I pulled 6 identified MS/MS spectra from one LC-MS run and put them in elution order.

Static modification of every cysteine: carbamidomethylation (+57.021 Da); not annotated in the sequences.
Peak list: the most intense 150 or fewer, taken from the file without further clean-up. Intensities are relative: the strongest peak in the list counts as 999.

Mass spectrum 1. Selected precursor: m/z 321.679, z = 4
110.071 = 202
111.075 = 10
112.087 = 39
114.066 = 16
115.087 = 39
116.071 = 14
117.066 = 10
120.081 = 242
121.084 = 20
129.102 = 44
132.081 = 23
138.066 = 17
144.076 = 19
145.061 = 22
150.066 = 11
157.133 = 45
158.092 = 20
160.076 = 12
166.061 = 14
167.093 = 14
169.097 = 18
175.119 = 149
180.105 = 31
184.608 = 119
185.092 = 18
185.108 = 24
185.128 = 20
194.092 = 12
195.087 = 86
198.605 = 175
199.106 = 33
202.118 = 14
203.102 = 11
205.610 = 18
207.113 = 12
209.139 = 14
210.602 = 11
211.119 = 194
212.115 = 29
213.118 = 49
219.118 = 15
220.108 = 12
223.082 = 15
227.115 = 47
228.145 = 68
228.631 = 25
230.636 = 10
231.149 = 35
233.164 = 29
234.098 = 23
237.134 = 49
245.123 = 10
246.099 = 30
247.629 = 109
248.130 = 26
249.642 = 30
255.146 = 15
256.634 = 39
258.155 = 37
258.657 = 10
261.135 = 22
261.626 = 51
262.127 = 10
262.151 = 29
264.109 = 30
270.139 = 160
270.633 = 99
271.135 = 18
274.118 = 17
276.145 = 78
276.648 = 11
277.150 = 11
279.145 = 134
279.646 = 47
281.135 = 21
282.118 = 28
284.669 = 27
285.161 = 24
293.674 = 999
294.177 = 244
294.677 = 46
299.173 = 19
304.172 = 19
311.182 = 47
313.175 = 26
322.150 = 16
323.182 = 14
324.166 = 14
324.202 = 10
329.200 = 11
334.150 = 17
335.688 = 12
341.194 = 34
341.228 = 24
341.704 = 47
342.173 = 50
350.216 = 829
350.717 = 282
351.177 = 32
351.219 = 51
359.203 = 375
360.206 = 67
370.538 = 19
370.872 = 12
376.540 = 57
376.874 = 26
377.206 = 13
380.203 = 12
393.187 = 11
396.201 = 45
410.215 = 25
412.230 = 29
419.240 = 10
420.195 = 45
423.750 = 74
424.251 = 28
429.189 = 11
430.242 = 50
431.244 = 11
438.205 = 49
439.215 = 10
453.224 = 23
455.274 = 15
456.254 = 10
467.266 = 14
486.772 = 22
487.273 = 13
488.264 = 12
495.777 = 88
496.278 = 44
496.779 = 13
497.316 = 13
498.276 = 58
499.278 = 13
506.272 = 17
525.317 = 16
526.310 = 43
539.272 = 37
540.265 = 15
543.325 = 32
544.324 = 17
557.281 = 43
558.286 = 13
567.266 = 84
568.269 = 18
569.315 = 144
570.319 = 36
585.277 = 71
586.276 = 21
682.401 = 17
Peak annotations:
- Imm-H, 110.071
- Imm-H isotope, 111.075
- Imm-R-NH3, 112.087
- int(GS-CO), 117.066
- Imm-F, 120.081
- Imm-F isotope, 121.084
- a2, 129.102
- int(GS), 145.061
- int(LA-CO), 157.133
- y1-NH3, 158.092
- int(HG-CO), 167.093
- y1, 175.119
- y3^2, 180.105
- int(PS), 185.092
- int(LA), 185.128
- int(HG), 195.087
- int(VH-CO), 209.139
- b5-H2O^2, 210.602
- int(AR), 228.145
- int(VH), 237.134
- y2-NH3, 245.123
- y4-NH3^2, 249.642
- y4^2, 258.155
- y4^2 isotope, 258.657
- y2, 262.151
- int(HGS-H2O), 264.109
- b3-H2O, 276.145
- b3-H2O isotope, 277.150
- int(HGS), 282.118
- y5-H2O^2, 284.669
- y5-NH3^2, 285.161
- y5^2, 293.674
- y5^2 isotope, 294.177
- y5^2 2nd isotope, 294.677
- a4, 323.182
- y3-H2O, 341.194
- int(LAR), 341.228
- y6-NH3^2, 341.704
- y3-NH3, 342.173
- y6^2, 350.216
- y6^2 isotope, 350.717
- b4, 351.177
- y6^2 2nd isotope, 351.219
- y3, 359.203
- y3 isotope, 360.206
- y10^3, 376.540
- y10^3 isotope, 376.874
- y10^3 2nd isotope, 377.206
- a5, 410.215
- int(ARPS), 412.230
- b5-H2O, 420.195
- y7^2, 423.750
- y7^2 isotope, 424.251
- int(HGSF), 429.189
- b5, 438.205
- y8^2, 467.266
- y9-H2O^2, 486.772
- y9-H2O^2 isotope, 487.273
- y9^2, 495.777
- y9^2 isotope, 496.278
- y9^2 2nd isotope, 496.779
- y4-NH3, 498.276
- y4-NH3 isotope, 499.278
- a6, 557.281
- a6 isotope, 558.286
- b6-H2O, 567.266
- b6-H2O isotope, 568.269
- y5-NH3, 569.315
- y5-NH3 isotope, 570.319
- b6, 585.277
- b6 isotope, 586.276
- y6-NH3, 682.401
Suggested sequence: GVHGSFLARPSR
Probability: 99%
Matched intensity: 69%
Neutral mass: 1282.687 Da

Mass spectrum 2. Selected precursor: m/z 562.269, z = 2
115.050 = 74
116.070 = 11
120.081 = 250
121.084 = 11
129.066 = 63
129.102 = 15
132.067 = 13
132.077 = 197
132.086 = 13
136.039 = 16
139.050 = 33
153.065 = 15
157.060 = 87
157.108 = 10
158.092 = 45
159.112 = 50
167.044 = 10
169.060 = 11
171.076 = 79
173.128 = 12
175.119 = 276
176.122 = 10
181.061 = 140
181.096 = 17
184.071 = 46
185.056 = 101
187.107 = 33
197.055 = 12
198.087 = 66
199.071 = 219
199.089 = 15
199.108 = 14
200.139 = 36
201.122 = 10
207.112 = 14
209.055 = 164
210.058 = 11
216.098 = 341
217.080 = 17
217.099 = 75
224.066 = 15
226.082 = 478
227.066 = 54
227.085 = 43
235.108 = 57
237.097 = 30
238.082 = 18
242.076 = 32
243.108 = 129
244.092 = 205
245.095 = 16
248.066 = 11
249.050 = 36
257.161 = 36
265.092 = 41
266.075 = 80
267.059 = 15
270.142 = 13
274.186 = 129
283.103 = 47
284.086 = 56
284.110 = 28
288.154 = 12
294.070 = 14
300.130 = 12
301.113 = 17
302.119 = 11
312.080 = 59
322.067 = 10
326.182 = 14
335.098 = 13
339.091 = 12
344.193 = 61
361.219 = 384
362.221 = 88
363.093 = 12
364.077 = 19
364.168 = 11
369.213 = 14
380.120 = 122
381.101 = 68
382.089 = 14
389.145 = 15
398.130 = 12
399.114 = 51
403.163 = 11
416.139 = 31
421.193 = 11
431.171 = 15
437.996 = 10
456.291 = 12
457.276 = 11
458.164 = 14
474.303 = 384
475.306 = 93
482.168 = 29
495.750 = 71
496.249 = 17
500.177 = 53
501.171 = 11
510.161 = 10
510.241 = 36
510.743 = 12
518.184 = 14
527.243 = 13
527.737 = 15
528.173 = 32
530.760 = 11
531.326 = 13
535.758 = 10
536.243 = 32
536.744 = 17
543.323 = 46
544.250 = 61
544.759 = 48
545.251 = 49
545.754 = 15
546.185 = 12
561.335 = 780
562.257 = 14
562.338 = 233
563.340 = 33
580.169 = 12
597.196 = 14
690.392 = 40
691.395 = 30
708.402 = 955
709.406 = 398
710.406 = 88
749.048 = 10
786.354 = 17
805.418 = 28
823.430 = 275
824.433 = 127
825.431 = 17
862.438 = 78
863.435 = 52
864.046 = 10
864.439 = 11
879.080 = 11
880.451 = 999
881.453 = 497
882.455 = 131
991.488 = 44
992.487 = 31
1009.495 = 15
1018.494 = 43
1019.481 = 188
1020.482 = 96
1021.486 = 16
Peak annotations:
- Imm-F, 120.081
- Imm-F isotope, 121.084
- y1-H2O, 157.108
- y1-NH3, 158.092
- int(SV-CO), 159.112
- int(SL-CO), 173.128
- y1, 175.119
- y1 isotope, 176.122
- int(SV), 187.107
- int(SL), 201.122
- int(FS-CO), 207.112
- a2, 216.098
- int(FS-H2O), 217.099
- b2-H2O, 226.082
- b2-NH3, 227.066
- b2-H2O isotope, 227.085
- int(FS), 235.108
- b2, 244.092
- b2 isotope, 245.095
- y2-NH3, 257.161
- int(SLS-H2O), 270.142
- y2, 274.186
- b3-H2O, 283.103
- b3-NH3, 284.086
- int(SLS), 288.154
- b3, 301.113
- y3-NH3, 344.193
- y3, 361.219
- y3 isotope, 362.221
- b4-H2O, 398.130
- b4-NH3, 399.114
- b4, 416.139
- y4-H2O, 456.291
- y4-NH3, 457.276
- y4, 474.303
- y4 isotope, 475.306
- y5-H2O, 543.323
- b5-NH3, 546.185
- y6-H2O, 690.392
- y6-H2O isotope, 691.395
- y6, 708.402
- y6 isotope, 709.406
- y6 2nd isotope, 710.406
- y7-H2O, 805.418
- y7, 823.430
- y7 isotope, 824.433
- y7 2nd isotope, 825.431
- y8-H2O, 862.438
- y8-H2O isotope, 863.435
- y8-H2O 2nd isotope, 864.439
- y8, 880.451
- y8 isotope, 881.453
- y8 2nd isotope, 882.455
- y9-H2O, 991.488
- y9-H2O isotope, 992.487
- y9, 1009.495
Suggested sequence: NQ(deam)GDFSLSVR
Probability: 90%
Other candidates: N(deam)QGDFSLSVR 10%
The site of the modification is ambiguous.
Matched intensity: 62%
Neutral mass: 1122.523 Da

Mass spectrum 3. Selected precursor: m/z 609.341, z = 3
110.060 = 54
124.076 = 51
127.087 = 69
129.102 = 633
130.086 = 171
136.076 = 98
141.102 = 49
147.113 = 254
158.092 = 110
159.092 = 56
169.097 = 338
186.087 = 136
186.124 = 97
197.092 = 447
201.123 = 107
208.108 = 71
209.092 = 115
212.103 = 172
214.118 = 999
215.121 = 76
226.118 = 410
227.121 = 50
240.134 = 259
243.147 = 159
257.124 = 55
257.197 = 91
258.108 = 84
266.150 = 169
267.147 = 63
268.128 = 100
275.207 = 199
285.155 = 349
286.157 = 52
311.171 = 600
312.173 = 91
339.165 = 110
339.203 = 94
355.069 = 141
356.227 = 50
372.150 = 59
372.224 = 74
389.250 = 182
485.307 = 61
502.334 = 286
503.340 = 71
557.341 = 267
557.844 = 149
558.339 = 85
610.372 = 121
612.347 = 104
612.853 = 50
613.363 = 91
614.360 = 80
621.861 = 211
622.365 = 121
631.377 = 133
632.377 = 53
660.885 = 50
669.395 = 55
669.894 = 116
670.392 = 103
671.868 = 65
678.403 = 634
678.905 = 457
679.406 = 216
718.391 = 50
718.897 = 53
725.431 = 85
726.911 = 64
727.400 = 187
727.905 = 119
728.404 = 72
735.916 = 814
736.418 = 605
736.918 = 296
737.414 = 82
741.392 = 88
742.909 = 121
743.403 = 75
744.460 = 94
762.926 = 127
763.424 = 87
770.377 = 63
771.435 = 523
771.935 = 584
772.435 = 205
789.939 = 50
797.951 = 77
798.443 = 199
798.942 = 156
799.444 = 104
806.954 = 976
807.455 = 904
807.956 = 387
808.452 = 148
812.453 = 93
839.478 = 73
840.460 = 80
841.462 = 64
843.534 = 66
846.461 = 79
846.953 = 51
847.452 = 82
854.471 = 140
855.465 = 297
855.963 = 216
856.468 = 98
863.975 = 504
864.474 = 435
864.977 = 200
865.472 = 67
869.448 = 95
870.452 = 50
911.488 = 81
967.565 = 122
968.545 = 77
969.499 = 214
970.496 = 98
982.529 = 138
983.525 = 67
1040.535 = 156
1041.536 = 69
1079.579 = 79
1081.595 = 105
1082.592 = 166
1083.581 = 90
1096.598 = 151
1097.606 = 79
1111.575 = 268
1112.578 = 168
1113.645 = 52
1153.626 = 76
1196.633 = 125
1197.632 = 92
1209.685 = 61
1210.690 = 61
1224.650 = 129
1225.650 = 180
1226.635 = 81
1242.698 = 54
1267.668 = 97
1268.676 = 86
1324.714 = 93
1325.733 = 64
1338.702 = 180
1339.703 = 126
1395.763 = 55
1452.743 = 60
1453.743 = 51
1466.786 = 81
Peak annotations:
- y1-H2O, 129.102
- y1-NH3, 130.086
- y1, 147.113
- int(NA-CO), 158.092
- int(NA), 186.087
- a2, 186.124
- b2-NH3, 197.092
- b2, 214.118
- b2 isotope, 215.121
- int(NK), 243.147
- int(NAA), 257.124
- y2-H2O, 257.197
- int(AAD), 258.108
- b3-H2O, 267.147
- b3-NH3, 268.128
- y2, 275.207
- b3, 285.155
- b3 isotope, 286.157
- b4-NH3, 339.165
- int(LNK), 356.227
- int(NAAD), 372.150
- y3-NH3, 372.224
- y3, 389.250
- y4-NH3, 485.307
- y4, 502.334
- y4 isotope, 503.340
- y9^2, 557.341
- y9^2 isotope, 557.844
- y5-H2O, 613.363
- y10^2, 621.861
- y10^2 isotope, 622.365
- y5, 631.377
- y5 isotope, 632.377
- y11-H2O^2, 669.395
- y11-NH3^2, 669.894
- y11-NH3^2 isotope, 670.392
- y11^2, 678.403
- y11^2 isotope, 678.905
- y11^2 2nd isotope, 679.406
- y12-H2O^2, 726.911
- y12-NH3^2, 727.400
- y12-NH3^2 isotope, 727.905
- y12-NH3^2 2nd isotope, 728.404
- y12^2, 735.916
- y12^2 isotope, 736.418
- y12^2 2nd isotope, 736.918
- y12^2 3rd isotope, 737.414
- y6, 744.460
- y13-NH3^2, 762.926
- y13-NH3^2 isotope, 763.424
- y13^2, 771.435
- y13^2 isotope, 771.935
- y13^2 2nd isotope, 772.435
- y14-H2O^2, 797.951
- y14-NH3^2, 798.443
- y14-NH3^2 isotope, 798.942
- y14-NH3^2 2nd isotope, 799.444
- y14^2, 806.954
- y14^2 isotope, 807.455
- y14^2 2nd isotope, 807.956
- y14^2 3rd isotope, 808.452
- b15^2, 840.460
- y7, 843.534
- y15-NH3^2, 855.465
- y15-NH3^2 isotope, 855.963
- y15-NH3^2 2nd isotope, 856.468
- y15^2, 863.975
- y15^2 isotope, 864.474
- y15^2 2nd isotope, 864.977
- y15^2 3rd isotope, 865.472
Suggested sequence: VNAADIENRVLELNKK
Probability: 99%
Matched intensity: 65%
Neutral mass: 1825.001 Da

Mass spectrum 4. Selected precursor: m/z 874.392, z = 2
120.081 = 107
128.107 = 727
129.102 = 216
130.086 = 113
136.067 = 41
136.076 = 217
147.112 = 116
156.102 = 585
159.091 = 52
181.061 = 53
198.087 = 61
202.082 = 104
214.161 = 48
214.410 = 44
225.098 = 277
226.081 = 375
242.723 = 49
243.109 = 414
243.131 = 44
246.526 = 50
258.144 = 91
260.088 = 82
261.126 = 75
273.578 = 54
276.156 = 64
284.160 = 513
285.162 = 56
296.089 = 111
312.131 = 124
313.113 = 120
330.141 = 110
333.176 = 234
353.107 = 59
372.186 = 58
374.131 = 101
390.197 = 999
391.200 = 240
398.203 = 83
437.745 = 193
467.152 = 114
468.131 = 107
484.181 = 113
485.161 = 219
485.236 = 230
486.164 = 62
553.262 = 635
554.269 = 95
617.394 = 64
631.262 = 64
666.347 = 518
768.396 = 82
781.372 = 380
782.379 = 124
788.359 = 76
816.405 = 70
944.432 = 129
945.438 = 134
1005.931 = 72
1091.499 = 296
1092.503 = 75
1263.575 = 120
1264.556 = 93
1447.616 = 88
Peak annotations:
- Imm-F, 120.081
- a1, 128.107
- y1-H2O, 129.102
- y1-NH3, 130.086
- Imm-Y, 136.076
- y1, 147.112
- b1, 156.102
- int(NS), 202.082
- int(QN), 243.109
- y2-H2O, 258.144
- int(SGD), 260.088
- y2, 276.156
- b2, 284.160
- b2 isotope, 285.162
- int(QNS-H2O), 312.131
- int(QNS), 330.141
- y3, 333.176
- y4-H2O, 372.186
- int(NSGD), 374.131
- y4, 390.197
- int(LYGG), 391.200
- b3, 398.203
- b4, 485.236
- y5, 553.262
- y5 isotope, 554.269
- y6, 666.347
- y7, 781.372
- y7 isotope, 782.379
- y8, 944.432
- y8 isotope, 945.438
- y9, 1091.499
- y9 isotope, 1092.503
Suggested sequence: (ac)-IQNSGDFYDLYGGEK
Probability: 99%
Matched intensity: 72%
Neutral mass: 1746.769 Da

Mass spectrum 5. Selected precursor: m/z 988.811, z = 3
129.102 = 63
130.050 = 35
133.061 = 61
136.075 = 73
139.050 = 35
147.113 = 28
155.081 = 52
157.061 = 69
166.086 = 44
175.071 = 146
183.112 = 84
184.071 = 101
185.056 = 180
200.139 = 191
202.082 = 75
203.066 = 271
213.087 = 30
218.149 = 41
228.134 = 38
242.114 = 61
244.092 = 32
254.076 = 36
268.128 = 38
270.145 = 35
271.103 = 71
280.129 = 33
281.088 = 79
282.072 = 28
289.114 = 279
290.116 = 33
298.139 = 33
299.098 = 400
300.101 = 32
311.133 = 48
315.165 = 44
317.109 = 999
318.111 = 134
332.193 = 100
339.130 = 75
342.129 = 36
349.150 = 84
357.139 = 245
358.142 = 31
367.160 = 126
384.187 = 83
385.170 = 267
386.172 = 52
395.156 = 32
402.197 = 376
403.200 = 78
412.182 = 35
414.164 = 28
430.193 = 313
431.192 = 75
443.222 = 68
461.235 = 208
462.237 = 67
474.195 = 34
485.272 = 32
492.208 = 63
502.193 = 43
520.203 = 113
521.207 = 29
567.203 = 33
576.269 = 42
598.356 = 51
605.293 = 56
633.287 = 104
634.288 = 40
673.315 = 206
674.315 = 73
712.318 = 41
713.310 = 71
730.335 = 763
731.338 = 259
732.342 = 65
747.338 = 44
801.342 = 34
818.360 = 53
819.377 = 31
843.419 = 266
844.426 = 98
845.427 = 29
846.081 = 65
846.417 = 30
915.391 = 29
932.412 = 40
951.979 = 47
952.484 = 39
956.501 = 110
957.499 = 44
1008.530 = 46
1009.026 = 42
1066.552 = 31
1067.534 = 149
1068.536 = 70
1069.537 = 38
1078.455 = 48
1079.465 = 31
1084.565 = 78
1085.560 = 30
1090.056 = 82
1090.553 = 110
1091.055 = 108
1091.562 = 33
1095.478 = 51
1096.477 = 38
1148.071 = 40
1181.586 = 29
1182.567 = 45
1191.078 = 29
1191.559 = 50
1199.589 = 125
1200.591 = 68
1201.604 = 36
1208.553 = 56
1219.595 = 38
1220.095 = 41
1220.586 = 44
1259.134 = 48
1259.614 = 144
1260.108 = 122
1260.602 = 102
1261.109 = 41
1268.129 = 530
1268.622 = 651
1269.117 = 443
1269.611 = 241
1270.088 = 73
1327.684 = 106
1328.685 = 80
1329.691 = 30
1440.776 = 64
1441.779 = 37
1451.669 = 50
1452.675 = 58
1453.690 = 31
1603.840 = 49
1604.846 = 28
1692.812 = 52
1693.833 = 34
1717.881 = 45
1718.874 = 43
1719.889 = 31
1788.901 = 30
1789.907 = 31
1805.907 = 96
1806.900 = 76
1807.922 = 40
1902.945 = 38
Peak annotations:
- y1-H2O, 129.102
- Imm-Y, 136.075
- y1, 147.113
- int(PG), 155.081
- a2, 175.071
- int(SN-H2O), 184.071
- b2-H2O, 185.056
- y2-H2O, 200.139
- int(SN), 202.082
- b2, 203.066
- int(PD), 213.087
- y2, 218.149
- int(NI), 228.134
- int(PGS), 242.114
- int(N(deam)Q), 244.092
- a3, 289.114
- a3 isotope, 290.116
- b3-H2O, 299.098
- b3-H2O isotope, 300.101
- y3-NH3, 315.165
- b3, 317.109
- b3 isotope, 318.111
- y3, 332.193
- int(PDE), 342.129
- int(ANY), 349.150
- int(PGSD), 357.139
- int(PGSD) isotope, 358.142
- a4, 402.197
- a4 isotope, 403.200
- b4-H2O, 412.182
- b4, 430.193
- b4 isotope, 431.192
- y4-H2O, 443.222
- y4, 461.235
- int(YINA), 462.237
- int(IKN(deam)Q), 485.272
- int(PGSDY), 520.203
- int(PGSDY) isotope, 521.207
- y5, 576.269
- int(PGSDYI), 633.287
- int(PGSDYI) isotope, 634.288
- y6, 673.315
- y6 isotope, 674.315
- y7-H2O, 712.318
- y7-NH3, 713.310
- y7, 730.335
- y7 isotope, 731.338
- y7 2nd isotope, 732.342
- y8, 843.419
- y8 isotope, 844.426
- y8 2nd isotope, 845.427
- b17-NH3^2, 932.412
- y17^2, 951.979
- y17^2 isotope, 952.484
- y9, 956.501
- y9 isotope, 957.499
- y18^2, 1008.530
- y18^2 isotope, 1009.026
- y10-H2O, 1066.552
- y10-NH3, 1067.534
- y10-NH3 isotope, 1068.536
- y10-NH3 2nd isotope, 1069.537
- y10, 1084.565
- y10 isotope, 1085.560
- y19^2, 1090.056
- y19^2 isotope, 1090.553
- y19^2 2nd isotope, 1091.055
- y19^2 3rd isotope, 1091.562
- y11-H2O, 1181.586
- y11-NH3, 1182.567
- y21^2, 1191.078
- y11, 1199.589
- y11 isotope, 1200.591
- y11 2nd isotope, 1201.604
- y22^2, 1219.595
- y22^2 isotope, 1220.095
- y22^2 2nd isotope, 1220.586
- y23-NH3^2, 1259.614
- y23-NH3^2 isotope, 1260.108
- y23-NH3^2 2nd isotope, 1260.602
- y23-NH3^2 3rd isotope, 1261.109
- y23^2, 1268.129
- y23^2 isotope, 1268.622
- y23^2 2nd isotope, 1269.117
- y23^2 3rd isotope, 1269.611
- y12, 1327.684
- y12 isotope, 1328.685
- y12 2nd isotope, 1329.691
- y13, 1440.776
- y13 isotope, 1441.779
- y14, 1603.840
- y14 isotope, 1604.846
- y15, 1717.881
- y15 isotope, 1718.874
- y15 2nd isotope, 1719.889
- y16, 1788.901
- y16 isotope, 1789.907
- y17, 1902.945
Suggested sequence: DSNIPGSDYINANYIKN(deam)QLLGPDENAK
Probability: 99%
Matched intensity: 81%
Neutral mass: 2963.411 Da

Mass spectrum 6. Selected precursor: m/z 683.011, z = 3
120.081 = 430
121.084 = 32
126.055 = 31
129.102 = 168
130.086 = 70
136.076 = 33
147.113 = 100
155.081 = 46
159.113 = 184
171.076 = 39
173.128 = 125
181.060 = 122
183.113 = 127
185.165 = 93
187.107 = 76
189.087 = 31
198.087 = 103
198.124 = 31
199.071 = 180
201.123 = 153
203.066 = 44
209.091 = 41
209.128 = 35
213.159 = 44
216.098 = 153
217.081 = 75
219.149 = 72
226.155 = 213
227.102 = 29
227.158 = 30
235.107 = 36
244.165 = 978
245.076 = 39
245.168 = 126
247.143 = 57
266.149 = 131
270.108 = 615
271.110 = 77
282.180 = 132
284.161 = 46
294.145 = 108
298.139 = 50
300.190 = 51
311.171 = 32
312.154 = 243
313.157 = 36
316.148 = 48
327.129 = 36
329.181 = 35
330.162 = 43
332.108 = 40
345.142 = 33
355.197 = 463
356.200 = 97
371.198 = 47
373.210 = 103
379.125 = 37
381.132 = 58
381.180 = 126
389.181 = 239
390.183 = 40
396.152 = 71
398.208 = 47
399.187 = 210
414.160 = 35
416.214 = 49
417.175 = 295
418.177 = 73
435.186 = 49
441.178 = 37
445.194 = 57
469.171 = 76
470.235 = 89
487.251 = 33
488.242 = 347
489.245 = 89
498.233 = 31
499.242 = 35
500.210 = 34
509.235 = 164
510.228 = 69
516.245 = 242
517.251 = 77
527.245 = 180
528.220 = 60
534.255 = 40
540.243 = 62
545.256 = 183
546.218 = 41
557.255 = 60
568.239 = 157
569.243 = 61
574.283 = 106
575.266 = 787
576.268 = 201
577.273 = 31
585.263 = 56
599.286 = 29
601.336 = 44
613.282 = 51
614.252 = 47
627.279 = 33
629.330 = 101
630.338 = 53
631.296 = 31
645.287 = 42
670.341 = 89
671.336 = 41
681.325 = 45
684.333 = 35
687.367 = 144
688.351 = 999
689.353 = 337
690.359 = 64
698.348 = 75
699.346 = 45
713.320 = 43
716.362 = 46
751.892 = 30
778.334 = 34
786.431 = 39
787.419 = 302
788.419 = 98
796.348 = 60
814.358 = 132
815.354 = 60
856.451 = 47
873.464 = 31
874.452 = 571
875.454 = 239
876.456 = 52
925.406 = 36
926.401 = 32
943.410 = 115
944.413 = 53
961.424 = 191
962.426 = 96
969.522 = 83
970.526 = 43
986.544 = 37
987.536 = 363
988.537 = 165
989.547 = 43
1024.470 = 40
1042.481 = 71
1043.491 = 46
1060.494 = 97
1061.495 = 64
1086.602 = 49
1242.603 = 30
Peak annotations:
- Imm-F, 120.081
- Imm-F isotope, 121.084
- y1-H2O, 129.102
- y1-NH3, 130.086
- y1, 147.113
- int(PG), 155.081
- int(SL-CO), 173.128
- int(SL-H2O), 183.113
- int(VL-CO), 185.165
- y3^2, 187.107
- a2, 189.087
- int(SQ-H2O), 198.087
- b2-H2O, 199.071
- int(SL), 201.123
- int(SD), 203.066
- int(VL), 213.159
- int(SQ), 216.098
- b2, 217.081
- int(FV-CO), 219.149
- y2-H2O, 226.155
- int(Q(deam)P), 227.102
- y2-H2O isotope, 227.158
- y2, 244.165
- int(DQ(deam)), 245.076
- y2 isotope, 245.168
- int(FV), 247.143
- int(PGD), 270.108
- int(PGD) isotope, 271.110
- int(VLS-H2O), 282.180
- int(LSD-H2O), 298.139
- int(VLS), 300.190
- int(LSQ-H2O), 311.171
- b3-H2O, 312.154
- b3-H2O isotope, 313.157
- int(LSD), 316.148
- int(LSQ), 329.181
- b3, 330.162
- int(SDQ(deam)), 332.108
- y3-H2O, 355.197
- y3-H2O isotope, 356.200
- y3, 373.210
- b4-H2O, 399.187
- int(SLSQ), 416.214
- int(PGDF), 417.175
- int(PGDF) isotope, 418.177
- int(LSDQ(deam)), 445.194
- int(PGDFV), 516.245
- int(PGDFV) isotope, 517.251
- b5-H2O, 527.245
- b5, 545.256
- y5-H2O, 557.255
- y5, 575.266
- y5 isotope, 576.268
- y5 2nd isotope, 577.273
- int(PGDFVL), 629.330
- int(PGDFVL) isotope, 630.338
- y6-H2O, 670.341
- b7-H2O, 681.325
- y6, 688.351
- y6 isotope, 689.353
- y6 2nd isotope, 690.359
- y14^2, 751.892
- y7, 787.419
- y7 isotope, 788.419
- b8-H2O, 796.348
- b8, 814.358
- y8, 874.452
- y8 isotope, 875.454
- y8 2nd isotope, 876.456
- b9-H2O, 943.410
- b9-H2O isotope, 944.413
- b9, 961.424
- b9 isotope, 962.426
- y9-H2O, 969.522
- y9-H2O isotope, 970.526
- y9, 987.536
- y9 isotope, 988.537
- y9 2nd isotope, 989.547
- b10-H2O, 1042.481
- b10-H2O isotope, 1043.491
- b10, 1060.494
- b10 isotope, 1061.495
- y10, 1086.602
- b12-H2O, 1242.603
Suggested sequence: ESLSQPGDFVLSVLSDQ(deam)PK
Probability: 99%
Matched intensity: 75%
Neutral mass: 2046.011 Da

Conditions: Taxonomy: Homo sapiens. Digestion enzyme: trypsin. Spectra were acquired by HCD fragmentation.